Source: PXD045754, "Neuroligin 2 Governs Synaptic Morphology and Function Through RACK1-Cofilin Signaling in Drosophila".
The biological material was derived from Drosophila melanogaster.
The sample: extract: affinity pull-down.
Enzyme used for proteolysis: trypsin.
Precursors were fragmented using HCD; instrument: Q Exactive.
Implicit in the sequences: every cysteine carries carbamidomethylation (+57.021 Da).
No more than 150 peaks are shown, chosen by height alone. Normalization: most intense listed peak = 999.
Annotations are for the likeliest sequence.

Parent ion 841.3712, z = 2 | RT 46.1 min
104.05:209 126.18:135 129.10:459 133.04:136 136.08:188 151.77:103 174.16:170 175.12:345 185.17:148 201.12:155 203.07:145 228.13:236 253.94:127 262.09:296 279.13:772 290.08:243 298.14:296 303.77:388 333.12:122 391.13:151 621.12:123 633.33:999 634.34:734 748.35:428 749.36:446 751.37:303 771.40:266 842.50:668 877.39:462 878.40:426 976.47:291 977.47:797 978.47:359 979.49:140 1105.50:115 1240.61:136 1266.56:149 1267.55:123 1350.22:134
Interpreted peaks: 175.12 [y1 +R], 633.33 [y7], 748.35 [y8 +N(deam)], 877.39 [y9 +E], 976.47 [y10 +V], 1105.50 [y11 +E], 203.07 [b2 +DS], 298.14 [b3-H2O], 391.13 [internal TCE], 133.04 [C(cam) immonium], 634.34 [y7 iso1], 878.40 [y9 iso1]
Matches:
#1 DSLTCEVEN(deam)GGSLGSR, 90%
Modifications: deamidation on N9
Monoisotopic mass: 1680.7261 Da
Error: +1.0 ppm
Matched intensity: 38%
Cleavages seen: 7 of 15
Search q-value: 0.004
Protein: Pyruvate kinase (Pyk, O62619)
Location: 194-209
Species: Drosophila melanogaster
Measured neutral mass: 1680.728 Da